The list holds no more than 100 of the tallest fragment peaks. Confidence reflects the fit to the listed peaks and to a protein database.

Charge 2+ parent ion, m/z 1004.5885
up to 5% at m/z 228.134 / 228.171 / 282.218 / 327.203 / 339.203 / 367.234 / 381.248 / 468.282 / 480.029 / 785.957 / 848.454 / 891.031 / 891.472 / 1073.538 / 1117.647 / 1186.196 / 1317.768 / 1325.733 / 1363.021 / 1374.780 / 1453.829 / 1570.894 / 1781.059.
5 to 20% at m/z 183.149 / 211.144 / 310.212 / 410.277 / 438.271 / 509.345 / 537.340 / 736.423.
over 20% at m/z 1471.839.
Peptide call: AGVPLVPGSLLITSVEEAKK
Reliability: 90%
Order taken from the database: A1-V3, P4-L5, S9-L10, T13-K20
Annotation: 1471.839 y14, 438.271 b5, 211.144 int. PL, 537.340 b6, 310.212 int. VPL, 509.345 a6, 736.423 y14^2, 410.277 a5, 183.149 int. PL-28, 1570.894 y15, 891.031 y17^2, 891.472 y8, 1374.780 y13, 1117.647 y10, 785.957 y15^2, 228.134 b3, 468.282 int. PGSLL, 1453.829 y14-18, 367.234 int. GVPL, 1317.768 y12

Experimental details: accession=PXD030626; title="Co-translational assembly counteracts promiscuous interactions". Taxon: Saccharomyces cerevisiae. The digest was prepared with trypsin. These spectra were measured on Orbitrap Fusion Lumos. The peak lists were processed by MaxQuant, which moves fragments of known charge to their 1+ m/z.